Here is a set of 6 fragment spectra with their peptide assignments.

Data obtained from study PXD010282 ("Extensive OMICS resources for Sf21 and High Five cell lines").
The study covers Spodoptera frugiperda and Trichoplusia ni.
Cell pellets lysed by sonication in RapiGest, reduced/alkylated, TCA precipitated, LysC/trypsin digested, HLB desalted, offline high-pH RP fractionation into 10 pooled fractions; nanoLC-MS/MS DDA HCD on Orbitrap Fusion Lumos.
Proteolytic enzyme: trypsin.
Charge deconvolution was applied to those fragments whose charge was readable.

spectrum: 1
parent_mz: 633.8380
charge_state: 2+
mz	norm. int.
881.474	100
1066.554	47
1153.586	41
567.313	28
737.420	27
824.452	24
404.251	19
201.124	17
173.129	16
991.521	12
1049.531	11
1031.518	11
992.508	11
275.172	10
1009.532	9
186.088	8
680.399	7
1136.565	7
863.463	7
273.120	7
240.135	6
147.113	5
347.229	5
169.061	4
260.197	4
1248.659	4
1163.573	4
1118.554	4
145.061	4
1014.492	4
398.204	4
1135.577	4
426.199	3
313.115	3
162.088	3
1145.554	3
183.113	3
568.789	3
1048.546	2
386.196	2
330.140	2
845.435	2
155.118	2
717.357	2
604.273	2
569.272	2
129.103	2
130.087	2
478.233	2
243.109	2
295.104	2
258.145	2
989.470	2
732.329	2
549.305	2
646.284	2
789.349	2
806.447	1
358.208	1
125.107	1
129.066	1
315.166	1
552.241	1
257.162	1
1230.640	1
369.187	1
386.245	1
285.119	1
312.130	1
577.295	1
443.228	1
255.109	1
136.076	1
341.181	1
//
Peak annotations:
* 881.474 = y9
* 1066.554 = y11
* 1153.586 = y12
* 567.313 = y5
* 737.420 = y7
* 824.452 = y8
* 404.251 = y4
* 201.124 = b2
* 173.129 = a2
* 991.521 = y10-H2O
* 1049.531 = y11-NH3
* 992.508 = y10-NH3
* 1009.532 = y10
* 186.088 = int GQ
* 680.399 = y6
* 1136.565 = y12-NH3
* 863.463 = y9-H2O
* 273.120 = int SGQ
* 240.135 = b3-H2O
* 147.113 = y1
* 347.229 = y3
* 260.197 = y2
* 145.061 = int SG
* 1135.577 = y12-H2O
* 426.199 = b5-NH3
* 183.113 = b2-H2O
* 568.789 = y12-NH3 2+
* 1048.546 = y11-H2O
* 330.140 = int SGQG
* 569.272 = b7-H2O
* 129.103 = y1-H2O
* 130.087 = y1-NH3
* 243.109 = int GQG
* 258.145 = b3
* 989.470 = b11-H2O
* 549.305 = y5-H2O
* 806.447 = y8-H2O
* 315.166 = int GSGL
* 577.295 = y12 2+
* 443.228 = b5
* 255.109 = int SGQ-H2O
* 136.076 = imm. Y
Call: LSGQGSGLYGSLK, probability 99%

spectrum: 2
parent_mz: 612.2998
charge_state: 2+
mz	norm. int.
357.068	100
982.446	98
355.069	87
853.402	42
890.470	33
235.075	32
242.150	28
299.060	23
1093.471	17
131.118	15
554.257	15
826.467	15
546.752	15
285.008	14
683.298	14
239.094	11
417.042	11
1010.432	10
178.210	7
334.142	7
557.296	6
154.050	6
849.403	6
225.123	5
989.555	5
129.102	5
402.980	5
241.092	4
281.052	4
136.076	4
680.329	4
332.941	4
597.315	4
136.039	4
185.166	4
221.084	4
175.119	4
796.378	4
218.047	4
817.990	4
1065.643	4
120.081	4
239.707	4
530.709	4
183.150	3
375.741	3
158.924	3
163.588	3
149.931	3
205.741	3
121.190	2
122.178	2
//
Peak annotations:
* 982.446 = y8
* 853.402 = y7
* 242.150 = b2
* 1093.471 = y9-NH3
* 554.257 = y4
* 546.752 = y9-H2O 2+
* 683.298 = y5
* 225.123 = b2-NH3
* 136.076 = imm. Y
* 175.119 = y1
* 796.378 = y6
Call: LQEGLESYER, probability 99%

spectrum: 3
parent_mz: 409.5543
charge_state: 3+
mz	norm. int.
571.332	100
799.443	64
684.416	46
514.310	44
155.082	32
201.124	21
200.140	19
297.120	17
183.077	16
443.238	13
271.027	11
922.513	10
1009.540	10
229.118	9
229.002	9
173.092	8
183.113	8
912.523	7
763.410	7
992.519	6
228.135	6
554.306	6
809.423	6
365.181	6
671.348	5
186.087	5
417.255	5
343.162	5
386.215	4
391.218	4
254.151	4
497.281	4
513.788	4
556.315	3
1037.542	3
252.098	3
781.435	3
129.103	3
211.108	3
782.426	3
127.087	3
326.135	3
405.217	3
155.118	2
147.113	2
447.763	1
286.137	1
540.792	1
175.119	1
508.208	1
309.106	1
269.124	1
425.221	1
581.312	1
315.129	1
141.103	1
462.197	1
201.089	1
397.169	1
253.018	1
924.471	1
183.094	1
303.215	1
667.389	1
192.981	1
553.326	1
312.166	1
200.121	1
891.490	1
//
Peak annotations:
* 571.332 = y5
* 799.443 = y7
* 684.416 = y6
* 514.310 = y4
* 155.082 = int GP
* 201.124 = int ID-CO
* 200.140 = int NI-CO
* 297.120 = b3-H2O
* 183.077 = b2-H2O
* 1009.540 = y9-NH3
* 229.118 = int ID
* 173.092 = a2
* 912.523 = y8
* 228.135 = int NI
* 554.306 = y5-NH3
* 186.087 = int AN
* 417.255 = y3
* 343.162 = int NID
* 391.218 = y7-H2O 2+
* 497.281 = y4-NH3
* 513.788 = y9 2+
* 781.435 = y7-H2O
* 129.103 = y1-H2O
* 127.087 = int GP-CO
* 147.113 = y1
* 447.763 = y8-H2O 2+
* 540.792 = y10-NH3 2+
* 269.124 = int GPN
* 315.129 = b3
* 201.089 = b2
* 303.215 = y2
* 667.389 = y6-NH3
Call: EANIDLGPNRK, probability 99%

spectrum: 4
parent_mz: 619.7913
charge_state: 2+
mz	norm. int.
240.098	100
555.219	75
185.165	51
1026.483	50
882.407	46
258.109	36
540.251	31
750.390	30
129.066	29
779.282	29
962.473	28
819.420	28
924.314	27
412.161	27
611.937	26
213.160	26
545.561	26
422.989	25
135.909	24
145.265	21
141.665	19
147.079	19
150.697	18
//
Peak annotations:
* 240.098 = b2-H2O
* 882.407 = y7
* 258.109 = b2
* 540.251 = y4
Call: EQVDQVM[+15.9949]M[+15.9949]VK, probability 90%

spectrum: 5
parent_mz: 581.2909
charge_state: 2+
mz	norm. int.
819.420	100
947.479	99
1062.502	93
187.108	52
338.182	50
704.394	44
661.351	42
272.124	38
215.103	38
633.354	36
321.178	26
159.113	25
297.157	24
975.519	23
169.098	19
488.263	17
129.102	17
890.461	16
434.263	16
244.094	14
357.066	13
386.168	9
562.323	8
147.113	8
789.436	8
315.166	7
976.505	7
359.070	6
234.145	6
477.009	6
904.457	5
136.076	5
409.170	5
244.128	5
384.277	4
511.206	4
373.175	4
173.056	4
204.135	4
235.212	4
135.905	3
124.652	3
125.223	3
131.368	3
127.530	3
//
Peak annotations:
* 819.420 = y8
* 947.479 = y10
* 1062.502 = y11
* 187.108 = a2
* 704.394 = y7
* 272.124 = b3
* 215.103 = b2
* 633.354 = y6
* 321.178 = y3
* 129.102 = y1-H2O
* 890.461 = y9
* 434.263 = y4
* 244.094 = int DGA
* 386.168 = int DAAQ
* 562.323 = y5
* 147.113 = y1
* 234.145 = y2
* 244.128 = a3
* 173.056 = int DG
Call: VDGADAAQISSK, probability 99%

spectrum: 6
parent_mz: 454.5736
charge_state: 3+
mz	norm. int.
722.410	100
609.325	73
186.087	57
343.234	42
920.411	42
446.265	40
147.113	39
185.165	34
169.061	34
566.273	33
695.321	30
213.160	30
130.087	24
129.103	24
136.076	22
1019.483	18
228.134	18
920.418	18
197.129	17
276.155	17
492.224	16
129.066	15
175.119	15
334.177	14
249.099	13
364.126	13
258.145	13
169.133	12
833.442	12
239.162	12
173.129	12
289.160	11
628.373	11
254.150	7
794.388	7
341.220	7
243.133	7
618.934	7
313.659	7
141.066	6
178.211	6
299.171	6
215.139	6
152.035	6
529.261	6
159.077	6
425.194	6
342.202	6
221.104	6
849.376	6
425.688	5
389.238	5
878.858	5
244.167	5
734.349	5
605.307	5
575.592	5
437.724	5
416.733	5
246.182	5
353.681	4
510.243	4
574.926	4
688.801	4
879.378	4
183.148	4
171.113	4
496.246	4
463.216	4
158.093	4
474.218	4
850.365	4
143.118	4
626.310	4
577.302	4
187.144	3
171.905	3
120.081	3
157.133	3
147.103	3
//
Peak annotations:
* 343.234 = y3
* 920.411 = b8
* 147.113 = y1
* 130.087 = y1-NH3
* 129.103 = y1-H2O
* 1019.483 = b9
* 492.224 = b4
* 249.099 = b2
* 364.126 = b3
* 628.373 = y6
* 425.194 = b7 2+
* 221.104 = a2
* 849.376 = b7
* 734.349 = b6
* 605.307 = b5
* 246.182 = y2
* 510.243 = b9 2+
Call: [-17.0265]-QHDKIEDAVPVK, probability 99%